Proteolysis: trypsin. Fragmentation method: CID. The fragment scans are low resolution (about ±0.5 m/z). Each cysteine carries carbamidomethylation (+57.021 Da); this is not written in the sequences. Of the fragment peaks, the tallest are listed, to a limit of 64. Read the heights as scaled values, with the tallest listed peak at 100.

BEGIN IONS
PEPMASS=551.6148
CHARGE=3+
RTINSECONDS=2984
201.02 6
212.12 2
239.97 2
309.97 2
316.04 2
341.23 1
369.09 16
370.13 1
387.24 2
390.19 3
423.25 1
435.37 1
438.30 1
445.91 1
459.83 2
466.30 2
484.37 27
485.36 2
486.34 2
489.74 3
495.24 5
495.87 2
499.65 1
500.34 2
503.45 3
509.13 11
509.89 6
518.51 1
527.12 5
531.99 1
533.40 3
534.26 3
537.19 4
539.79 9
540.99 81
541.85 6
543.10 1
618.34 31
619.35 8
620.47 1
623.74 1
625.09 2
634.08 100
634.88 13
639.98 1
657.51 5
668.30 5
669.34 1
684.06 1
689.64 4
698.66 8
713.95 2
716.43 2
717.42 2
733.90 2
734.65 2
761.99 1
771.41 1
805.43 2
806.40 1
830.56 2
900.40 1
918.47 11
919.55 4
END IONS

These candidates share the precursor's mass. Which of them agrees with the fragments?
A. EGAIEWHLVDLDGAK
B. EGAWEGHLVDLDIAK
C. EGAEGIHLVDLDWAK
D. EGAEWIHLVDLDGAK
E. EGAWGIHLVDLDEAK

Final answer: D, EGAEWIHLVDLDGAK. Looking at matched b and y ions, we get 13 for A, 7 for B, 7 for C, 15 for D and 4 for E.

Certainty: high
Marked peaks: 634.08 = y11^2+, 540.99 = y10^2+, 618.34 = y6, 484.37 = y9^2+, 369.09 = b4-H2O, 918.47 = b8-H2O, 698.66 = y12^2+, 619.35 = y6 isotope, 668.30 = b6-H2O, 919.55 = b8-H2O isotope, 503.45 = y5, 390.19 = y4, 717.42 = y7, 830.56 = y8, 370.13 = b4-H2O isotope, 669.34 = b6-H2O isotope